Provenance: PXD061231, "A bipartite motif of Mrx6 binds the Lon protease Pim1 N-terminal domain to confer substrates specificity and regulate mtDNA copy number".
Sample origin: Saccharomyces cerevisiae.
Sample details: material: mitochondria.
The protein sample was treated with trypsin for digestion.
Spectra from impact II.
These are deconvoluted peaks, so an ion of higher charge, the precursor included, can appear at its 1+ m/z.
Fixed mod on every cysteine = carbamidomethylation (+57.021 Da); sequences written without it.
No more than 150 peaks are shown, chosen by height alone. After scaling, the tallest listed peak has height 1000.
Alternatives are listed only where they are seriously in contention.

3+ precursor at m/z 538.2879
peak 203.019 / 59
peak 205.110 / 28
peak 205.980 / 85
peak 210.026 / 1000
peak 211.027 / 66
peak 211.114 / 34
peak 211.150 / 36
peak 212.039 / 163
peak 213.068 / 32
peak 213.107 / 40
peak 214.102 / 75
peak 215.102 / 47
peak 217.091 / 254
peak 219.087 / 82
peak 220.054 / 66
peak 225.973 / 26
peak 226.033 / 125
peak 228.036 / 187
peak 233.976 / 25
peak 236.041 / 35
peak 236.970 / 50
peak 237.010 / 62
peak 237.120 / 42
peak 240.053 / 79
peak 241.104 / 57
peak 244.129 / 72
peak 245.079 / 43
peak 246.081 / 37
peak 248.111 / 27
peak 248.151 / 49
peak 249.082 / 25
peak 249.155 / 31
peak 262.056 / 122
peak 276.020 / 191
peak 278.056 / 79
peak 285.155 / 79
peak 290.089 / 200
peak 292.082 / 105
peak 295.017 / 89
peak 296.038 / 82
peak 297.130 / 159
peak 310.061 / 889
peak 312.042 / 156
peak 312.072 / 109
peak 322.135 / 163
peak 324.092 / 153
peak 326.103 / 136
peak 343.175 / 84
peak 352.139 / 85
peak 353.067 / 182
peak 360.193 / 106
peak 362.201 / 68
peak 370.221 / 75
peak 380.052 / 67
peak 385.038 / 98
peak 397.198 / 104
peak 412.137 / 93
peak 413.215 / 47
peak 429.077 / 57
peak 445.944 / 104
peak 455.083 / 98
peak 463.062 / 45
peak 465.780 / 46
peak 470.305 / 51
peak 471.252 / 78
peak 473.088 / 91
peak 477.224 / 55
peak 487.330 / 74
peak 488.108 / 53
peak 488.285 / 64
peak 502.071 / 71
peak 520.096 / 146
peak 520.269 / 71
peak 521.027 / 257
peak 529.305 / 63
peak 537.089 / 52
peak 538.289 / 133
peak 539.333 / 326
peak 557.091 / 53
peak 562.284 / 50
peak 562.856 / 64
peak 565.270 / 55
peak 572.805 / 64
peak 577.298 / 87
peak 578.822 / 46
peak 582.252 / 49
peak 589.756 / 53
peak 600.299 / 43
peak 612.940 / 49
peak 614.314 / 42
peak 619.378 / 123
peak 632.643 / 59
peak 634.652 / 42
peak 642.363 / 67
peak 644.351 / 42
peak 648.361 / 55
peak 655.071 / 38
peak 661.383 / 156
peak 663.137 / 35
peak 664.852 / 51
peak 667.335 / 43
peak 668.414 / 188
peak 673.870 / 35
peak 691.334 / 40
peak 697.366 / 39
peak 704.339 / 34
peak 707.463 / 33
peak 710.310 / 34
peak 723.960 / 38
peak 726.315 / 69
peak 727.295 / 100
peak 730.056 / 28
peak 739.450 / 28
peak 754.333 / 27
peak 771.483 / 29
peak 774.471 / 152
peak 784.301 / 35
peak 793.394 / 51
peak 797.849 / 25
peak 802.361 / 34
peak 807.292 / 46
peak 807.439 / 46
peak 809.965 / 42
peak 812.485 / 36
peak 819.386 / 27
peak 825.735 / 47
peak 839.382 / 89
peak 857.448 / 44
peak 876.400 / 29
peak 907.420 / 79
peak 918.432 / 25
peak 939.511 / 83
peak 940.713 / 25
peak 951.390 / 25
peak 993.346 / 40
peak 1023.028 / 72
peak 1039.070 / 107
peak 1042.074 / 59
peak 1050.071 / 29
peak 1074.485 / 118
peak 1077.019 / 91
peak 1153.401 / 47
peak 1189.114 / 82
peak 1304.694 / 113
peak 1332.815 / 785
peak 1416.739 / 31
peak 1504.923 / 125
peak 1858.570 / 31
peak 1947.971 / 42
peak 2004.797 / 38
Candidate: CHNIGSGILSLVNTK
Chance of being right: 0.90
Modified residues: only the fixed ones
Chemical formula: C68H117N21O22S
Monoisotopic mass: 1611.8403 Da
Fragment matches:
y3	362.20
y6	661.38
y7	774.47
b3	412.14
b5	582.25
b8	839.38
y6-NH3	644.35
precursor 3+	538.29